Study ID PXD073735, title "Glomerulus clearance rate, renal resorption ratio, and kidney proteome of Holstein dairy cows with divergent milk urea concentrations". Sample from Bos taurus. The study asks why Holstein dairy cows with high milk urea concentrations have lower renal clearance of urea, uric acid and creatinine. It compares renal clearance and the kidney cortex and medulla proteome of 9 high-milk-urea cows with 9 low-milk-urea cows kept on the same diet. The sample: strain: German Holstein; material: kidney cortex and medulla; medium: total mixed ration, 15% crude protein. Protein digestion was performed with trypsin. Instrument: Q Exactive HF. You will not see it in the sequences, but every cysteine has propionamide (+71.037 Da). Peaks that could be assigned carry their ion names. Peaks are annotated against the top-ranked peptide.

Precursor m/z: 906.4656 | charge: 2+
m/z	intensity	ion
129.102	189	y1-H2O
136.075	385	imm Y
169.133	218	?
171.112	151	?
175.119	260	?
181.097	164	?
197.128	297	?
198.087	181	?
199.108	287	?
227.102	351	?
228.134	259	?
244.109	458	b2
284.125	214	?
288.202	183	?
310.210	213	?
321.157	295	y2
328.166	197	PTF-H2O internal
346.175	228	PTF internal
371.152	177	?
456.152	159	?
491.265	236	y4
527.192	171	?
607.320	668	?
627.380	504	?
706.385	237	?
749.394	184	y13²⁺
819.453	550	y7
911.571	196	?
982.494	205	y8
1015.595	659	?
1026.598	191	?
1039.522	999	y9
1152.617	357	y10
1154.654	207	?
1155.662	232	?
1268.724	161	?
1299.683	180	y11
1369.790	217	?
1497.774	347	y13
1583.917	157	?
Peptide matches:
1. GWAPTFIGYSLQGLCK (prob. 0.90)
Formula: C85H126N20O22S
Precursor mass error: +5.0 ppm
Matched intensity: 42%
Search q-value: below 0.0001
Source protein: Solute carrier family 25 member 3 (SLC25A3, P12234)
Order not fixed by the main ion series: G1-W2, P4-T5, S10-Q12, G13-L14, C15-K16